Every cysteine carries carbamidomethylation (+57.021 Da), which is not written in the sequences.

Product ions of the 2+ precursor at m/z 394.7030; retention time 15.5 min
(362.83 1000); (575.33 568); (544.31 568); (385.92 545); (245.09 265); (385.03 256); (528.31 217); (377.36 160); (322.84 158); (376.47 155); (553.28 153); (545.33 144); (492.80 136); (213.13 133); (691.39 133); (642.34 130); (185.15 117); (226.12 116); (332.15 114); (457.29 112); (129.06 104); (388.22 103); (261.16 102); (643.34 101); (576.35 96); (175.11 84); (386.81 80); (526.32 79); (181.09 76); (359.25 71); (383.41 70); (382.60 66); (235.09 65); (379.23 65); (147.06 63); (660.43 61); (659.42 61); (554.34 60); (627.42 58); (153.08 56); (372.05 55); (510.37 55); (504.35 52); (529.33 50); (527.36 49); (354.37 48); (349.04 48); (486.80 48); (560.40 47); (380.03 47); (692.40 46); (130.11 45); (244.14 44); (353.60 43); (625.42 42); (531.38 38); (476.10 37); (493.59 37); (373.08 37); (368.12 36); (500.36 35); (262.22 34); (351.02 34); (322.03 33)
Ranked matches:
1. PM[Oxidation]SPVNK: 0.99
Chemical formula: C33H57N9O11S | Theoretical neutral mass: 787.3898 Da | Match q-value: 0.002 | Protein: Lipoprotein LpqH (lpqH, P9WK61) | Residues: 144-150 | Species: Mycobacterium tuberculosis | Observed mass: 787.391 Da | Order not shown by the fragments: P4-V5
Peaks accounted for: 129.06 is y1-H2O, 147.06 is y1, 244.14 is y2-NH3, 245.09 is b2, 261.16 is y2, 332.15 is b3, 385.92 is p-H2O^2, 457.29 is y4, 526.32 is y5-H2O, 528.31 is b5, 529.33 is b5 M+1, 544.31 is y5, 545.33 is y5 M+1, 642.34 is b6, 691.39 is y6, 692.40 is y6 M+1

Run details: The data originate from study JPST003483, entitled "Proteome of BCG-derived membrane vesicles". Organism: Mycobacterium tuberculosis variant bovis BCG. Sample details: strain: BCG; material: membrane vesicles; extract: SDS-PAGE in-gel tryptic digest. The enzyme used for digestion was trypsin. MS instrument: LTQ Orbitrap Velos Pro. Fragment masses are of low resolution, good to about 0.5 m/z.